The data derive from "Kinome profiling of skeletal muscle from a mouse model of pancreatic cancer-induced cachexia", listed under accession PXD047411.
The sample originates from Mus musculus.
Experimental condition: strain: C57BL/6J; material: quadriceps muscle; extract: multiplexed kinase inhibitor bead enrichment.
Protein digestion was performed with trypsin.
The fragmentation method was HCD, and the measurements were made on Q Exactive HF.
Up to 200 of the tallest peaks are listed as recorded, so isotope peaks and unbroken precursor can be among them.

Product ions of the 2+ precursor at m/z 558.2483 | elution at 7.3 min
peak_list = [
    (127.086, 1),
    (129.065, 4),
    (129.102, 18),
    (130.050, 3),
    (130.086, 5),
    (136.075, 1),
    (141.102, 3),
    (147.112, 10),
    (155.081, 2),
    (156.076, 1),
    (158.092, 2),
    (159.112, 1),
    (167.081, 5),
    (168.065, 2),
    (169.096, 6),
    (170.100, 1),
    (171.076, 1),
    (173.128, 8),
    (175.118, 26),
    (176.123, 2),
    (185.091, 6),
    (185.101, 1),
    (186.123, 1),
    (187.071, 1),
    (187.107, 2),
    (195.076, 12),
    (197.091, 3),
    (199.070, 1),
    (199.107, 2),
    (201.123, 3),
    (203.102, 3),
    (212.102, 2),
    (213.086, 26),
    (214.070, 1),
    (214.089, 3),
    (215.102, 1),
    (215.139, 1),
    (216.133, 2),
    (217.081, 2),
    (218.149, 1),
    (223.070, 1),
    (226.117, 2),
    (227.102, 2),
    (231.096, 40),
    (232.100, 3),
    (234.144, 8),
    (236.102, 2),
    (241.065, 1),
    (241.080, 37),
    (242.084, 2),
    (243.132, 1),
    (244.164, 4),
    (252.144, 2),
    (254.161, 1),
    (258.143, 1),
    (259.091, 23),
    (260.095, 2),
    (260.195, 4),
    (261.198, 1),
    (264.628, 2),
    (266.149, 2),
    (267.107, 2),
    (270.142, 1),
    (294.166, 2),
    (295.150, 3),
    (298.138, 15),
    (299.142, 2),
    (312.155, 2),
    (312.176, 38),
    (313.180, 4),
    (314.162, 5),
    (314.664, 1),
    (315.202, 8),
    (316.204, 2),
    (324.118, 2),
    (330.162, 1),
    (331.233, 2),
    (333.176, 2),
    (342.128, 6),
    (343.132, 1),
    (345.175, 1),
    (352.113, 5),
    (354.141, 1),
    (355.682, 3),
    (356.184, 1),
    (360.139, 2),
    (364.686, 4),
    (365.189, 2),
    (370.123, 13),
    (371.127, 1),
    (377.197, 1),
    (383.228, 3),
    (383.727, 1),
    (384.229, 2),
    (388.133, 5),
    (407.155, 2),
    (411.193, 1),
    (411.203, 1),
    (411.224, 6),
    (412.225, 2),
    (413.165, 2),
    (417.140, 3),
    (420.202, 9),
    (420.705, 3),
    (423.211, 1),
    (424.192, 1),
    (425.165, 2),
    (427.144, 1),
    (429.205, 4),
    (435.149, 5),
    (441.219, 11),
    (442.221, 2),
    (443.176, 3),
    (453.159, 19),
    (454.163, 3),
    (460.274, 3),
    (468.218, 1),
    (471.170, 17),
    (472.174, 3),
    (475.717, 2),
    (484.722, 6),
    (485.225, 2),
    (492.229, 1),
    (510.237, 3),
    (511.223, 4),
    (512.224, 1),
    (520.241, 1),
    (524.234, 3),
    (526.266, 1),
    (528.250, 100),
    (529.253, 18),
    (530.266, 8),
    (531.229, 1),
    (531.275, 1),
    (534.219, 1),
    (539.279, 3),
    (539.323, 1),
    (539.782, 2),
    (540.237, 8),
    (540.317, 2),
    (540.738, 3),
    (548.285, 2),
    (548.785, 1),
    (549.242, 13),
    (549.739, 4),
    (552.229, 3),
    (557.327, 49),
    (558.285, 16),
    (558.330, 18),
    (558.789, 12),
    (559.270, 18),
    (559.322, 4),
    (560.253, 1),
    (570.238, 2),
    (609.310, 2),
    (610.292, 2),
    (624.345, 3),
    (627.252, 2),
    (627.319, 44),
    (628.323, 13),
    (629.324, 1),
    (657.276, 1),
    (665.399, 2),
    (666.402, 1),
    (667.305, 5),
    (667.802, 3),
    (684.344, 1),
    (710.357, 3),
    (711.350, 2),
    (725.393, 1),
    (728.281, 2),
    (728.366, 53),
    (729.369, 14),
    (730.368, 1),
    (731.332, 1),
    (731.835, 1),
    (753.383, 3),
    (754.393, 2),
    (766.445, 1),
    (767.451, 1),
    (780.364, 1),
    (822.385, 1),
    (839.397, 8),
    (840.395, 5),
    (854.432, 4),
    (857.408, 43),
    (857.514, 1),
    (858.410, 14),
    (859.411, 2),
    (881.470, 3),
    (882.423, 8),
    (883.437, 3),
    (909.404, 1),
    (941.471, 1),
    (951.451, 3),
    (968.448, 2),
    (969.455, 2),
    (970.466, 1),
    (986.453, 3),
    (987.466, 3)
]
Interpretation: EEETVSEHR - secure, 99%
Modifications: none
Elemental formula: C44H70N14O20
Precursor error: -6.3 ppm
Explained intensity: 58%
Bonds covered: 8 of 8
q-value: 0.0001
Protein match: Titin (Ttn, A2ASS6)
Position in protein: 10606-10614
Protein's organism: Mus musculus
Stretches of unproven order: none
Labelled peaks:
y(4) 528.250
y(6) 728.366
y(5) 627.319
y(7) 857.408
a(2) 231.096
y(2) 312.176
b(2)-H2O 241.080
y(1) 175.118
b(2) 259.091
y(4) M+1 529.253
b(4)-H2O 471.170
y(7) M+1 858.410
y(6) M+1 729.369
y(5) M+1 628.323
b(3)-H2O 370.123
precursor-H2O²⁺ 549.242
y(3) 441.219
y(7)-H2O²⁺ 420.202
y(7)-H2O 839.397
TV-CO internal 173.128
VS-H2O internal 169.096
y(8)-H2O²⁺ 484.722
b(3) 388.133
y(7)-H2O M+1 840.395
y(5)²⁺ 314.162
y(6)²⁺ 364.686
precursor-H2O²⁺ M+1 549.739
y(7)²⁺ 429.205
y(4)-NH3 511.223
y(2) M+1 313.180
b(4)-H2O M+1 472.174
y(8) 986.453
y(4)-H2O 510.237
y(6)-H2O²⁺ 355.682
TV internal 201.123
y(7)-H2O²⁺ M+1 420.705
y(6)-H2O 710.357
y(2)-NH3 295.150
a(2) M+1 232.100
b(2) M+1 260.095
ETV-H2O internal 312.155
y(4)²⁺ 264.628
b(2)-H2O M+1 242.084
a(3) 360.139
y(6)²⁺ M+1 365.189
y(3) M+1 442.221
y(5)-H2O 609.310
y(5)-NH3 610.292
EH internal 267.107
VS internal 187.107
y(8)-H2O²⁺ M+1 485.225
y(7) M+2 859.411
y(1)-NH3 158.092
y(2)-H2O 294.166
y(1) M+1 176.123
b(5)-H2O 570.238
SE internal 217.081
y(8)-H2O 968.448
y(5)²⁺ M+1 314.664
b(6)-H2O 657.276
b(3)-H2O M+1 371.127
y(4)-NH3 M+1 512.224
y(3)-NH3 424.192
SEH internal 354.141
y(3)-H2O 423.211
y(6) M+2 730.368
VS-CO internal 159.112
y(6)-H2O²⁺ M+1 356.184
ETV internal 330.162
VS-H2O internal M+1 170.100
y(5) M+2 629.324
SE-H2O internal 199.070